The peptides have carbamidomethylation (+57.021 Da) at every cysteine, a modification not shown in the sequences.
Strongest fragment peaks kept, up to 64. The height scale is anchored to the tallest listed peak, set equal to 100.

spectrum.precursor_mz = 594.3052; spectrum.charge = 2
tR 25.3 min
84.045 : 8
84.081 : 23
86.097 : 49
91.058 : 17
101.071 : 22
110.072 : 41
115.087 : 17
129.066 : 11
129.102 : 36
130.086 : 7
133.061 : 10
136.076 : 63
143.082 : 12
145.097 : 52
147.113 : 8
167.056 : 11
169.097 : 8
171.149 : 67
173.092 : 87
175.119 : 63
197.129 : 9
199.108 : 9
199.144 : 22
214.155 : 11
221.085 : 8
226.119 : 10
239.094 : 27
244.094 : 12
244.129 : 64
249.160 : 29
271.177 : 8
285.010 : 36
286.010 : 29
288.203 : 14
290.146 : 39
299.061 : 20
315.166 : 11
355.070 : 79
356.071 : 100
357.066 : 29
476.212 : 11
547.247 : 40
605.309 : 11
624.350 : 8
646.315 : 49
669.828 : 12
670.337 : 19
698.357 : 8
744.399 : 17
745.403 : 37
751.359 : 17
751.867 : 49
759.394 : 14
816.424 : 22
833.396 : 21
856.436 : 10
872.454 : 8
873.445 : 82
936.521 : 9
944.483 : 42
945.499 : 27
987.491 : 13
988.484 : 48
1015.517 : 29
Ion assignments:
86.097,imm(L/I)
145.097,a2
173.092,b2
175.119,y1
226.119,b3-H2O
244.129,b3
290.146,y2
315.166,b4
476.212,y4
547.247,y5
646.315,y6
759.394,y7
816.424,y8
873.445,y9
944.483,y10
1015.517,y11
Top candidate: TAAAGGLVAADDR
ID confidence: very strong, 99%
PTMs: none
Formula: C48H82N16O19
Cleavages seen: 10 of 12
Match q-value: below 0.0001
Order not fixed by the main ion series: T1-A2, A10-D11

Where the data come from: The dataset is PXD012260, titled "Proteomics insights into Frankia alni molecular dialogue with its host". The sample material stems from Frankia alni ACN14a. Sample conditions: strain: ACN14a. Digestion enzyme: trypsin. The spectra were recorded on Q Exactive.